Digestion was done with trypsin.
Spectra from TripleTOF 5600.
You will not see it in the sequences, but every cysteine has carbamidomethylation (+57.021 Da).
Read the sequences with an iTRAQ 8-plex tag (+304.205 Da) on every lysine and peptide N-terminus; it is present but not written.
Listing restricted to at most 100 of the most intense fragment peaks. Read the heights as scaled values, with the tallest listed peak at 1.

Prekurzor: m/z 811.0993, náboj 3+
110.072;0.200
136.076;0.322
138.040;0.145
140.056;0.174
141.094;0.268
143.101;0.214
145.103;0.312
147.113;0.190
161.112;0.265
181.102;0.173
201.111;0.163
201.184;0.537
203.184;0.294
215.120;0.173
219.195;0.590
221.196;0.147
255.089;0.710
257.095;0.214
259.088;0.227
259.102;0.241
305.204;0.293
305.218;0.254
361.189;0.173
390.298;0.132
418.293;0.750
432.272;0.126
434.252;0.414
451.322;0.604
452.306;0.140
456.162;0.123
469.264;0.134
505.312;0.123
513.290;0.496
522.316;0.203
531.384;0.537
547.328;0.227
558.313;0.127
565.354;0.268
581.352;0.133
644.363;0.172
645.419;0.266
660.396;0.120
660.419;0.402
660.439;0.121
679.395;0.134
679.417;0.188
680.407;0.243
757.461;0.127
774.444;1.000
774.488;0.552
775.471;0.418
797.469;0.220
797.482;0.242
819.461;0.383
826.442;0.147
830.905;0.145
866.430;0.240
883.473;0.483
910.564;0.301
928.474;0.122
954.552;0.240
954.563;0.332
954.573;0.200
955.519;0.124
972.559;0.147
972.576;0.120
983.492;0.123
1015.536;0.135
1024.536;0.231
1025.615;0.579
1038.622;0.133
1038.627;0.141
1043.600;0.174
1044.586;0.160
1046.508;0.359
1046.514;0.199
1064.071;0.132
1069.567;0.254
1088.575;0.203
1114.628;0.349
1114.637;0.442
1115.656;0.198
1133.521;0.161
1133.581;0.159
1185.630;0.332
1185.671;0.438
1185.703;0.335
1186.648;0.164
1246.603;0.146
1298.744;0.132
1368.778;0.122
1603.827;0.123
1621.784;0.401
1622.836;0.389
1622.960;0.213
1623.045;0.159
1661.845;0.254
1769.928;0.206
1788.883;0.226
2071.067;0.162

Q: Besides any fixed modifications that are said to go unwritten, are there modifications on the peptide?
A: Yes, oxidation on M14.

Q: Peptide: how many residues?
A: Residue count: 17.

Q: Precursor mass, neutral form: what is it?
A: Subtract 1.00728 from the m/z and multiply the result by 3: 2430.276 Da.

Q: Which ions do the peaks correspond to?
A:
  451.322 y1
  565.354 y2
  679.395 y3
  826.442 y4
  883.473 y5
  1046.514 y6
  418.293 b1
  531.384 b2
  645.419 b3
  972.559 b6
  1043.600 b7
  1114.637 b8
  1185.671 b9
  1298.744 b10
  819.461 y5-CH4SO
  866.430 y5-NH3
  954.552 b6-H2O
  955.519 b6-NH3
  1368.778 b11-NH3
  390.298 a1
  136.076 imm(Y)

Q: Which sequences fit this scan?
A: {"IINEPTAAALSYGM(ox)NNK": "confident"}